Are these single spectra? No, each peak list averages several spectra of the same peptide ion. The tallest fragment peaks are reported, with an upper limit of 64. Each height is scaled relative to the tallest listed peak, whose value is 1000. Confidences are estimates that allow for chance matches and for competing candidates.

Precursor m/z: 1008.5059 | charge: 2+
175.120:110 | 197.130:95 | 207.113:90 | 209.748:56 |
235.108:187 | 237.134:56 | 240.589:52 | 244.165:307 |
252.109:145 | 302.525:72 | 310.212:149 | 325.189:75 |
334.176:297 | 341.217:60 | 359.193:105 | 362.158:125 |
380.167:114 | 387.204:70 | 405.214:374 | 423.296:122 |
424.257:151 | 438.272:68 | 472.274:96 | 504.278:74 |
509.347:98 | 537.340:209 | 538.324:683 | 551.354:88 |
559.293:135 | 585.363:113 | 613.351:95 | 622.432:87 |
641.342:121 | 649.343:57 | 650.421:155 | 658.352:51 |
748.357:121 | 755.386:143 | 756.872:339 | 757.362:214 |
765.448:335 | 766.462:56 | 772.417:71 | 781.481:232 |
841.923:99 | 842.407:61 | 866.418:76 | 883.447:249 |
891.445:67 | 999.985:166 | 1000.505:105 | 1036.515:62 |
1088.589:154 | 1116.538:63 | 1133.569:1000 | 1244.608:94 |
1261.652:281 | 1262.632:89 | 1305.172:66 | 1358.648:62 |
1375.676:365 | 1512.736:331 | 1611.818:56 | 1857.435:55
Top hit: SFVAVHNQPGLY[+44.9851]VGQQAR, probability 99%
Modified residues: nitration on Y12; Calculated mass: 2014.9973 Da; Matched intensity: 57%; Bond coverage: 12 of 17; Order not fixed by the main ion series: S1-F2, G10-L11, G14-A17
Peaks accounted for:
  1133.569 y10
  405.214 b4
  1375.676 y12
  756.872 y13^2+
  1512.736 y13
  334.176 b3
  1261.652 y11
  883.447 b8
  757.362 y13^2+ 13C
  235.108 b2
  999.985 precursor-NH3^2+
  252.109 internal-HN
  755.386 b7
  559.293 y5
  748.357 y13-NH3^2+
  641.342 b6
  380.167 internal-HNQ
  175.120 y1
  841.923 y15^2+
  613.351 a6
  1244.608 y11-NH3
  207.113 a2
  866.418 y7
  504.278 b5
  387.204 b4-H2O
  891.445 y16^2+
  1116.538 y10-NH3
  1358.648 b12
  1036.515 y9
  237.134 internal-VH
  1611.818 y14
  658.352 y6

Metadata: This one is from Escherichia coli. The data were collected using HCD fragmentation.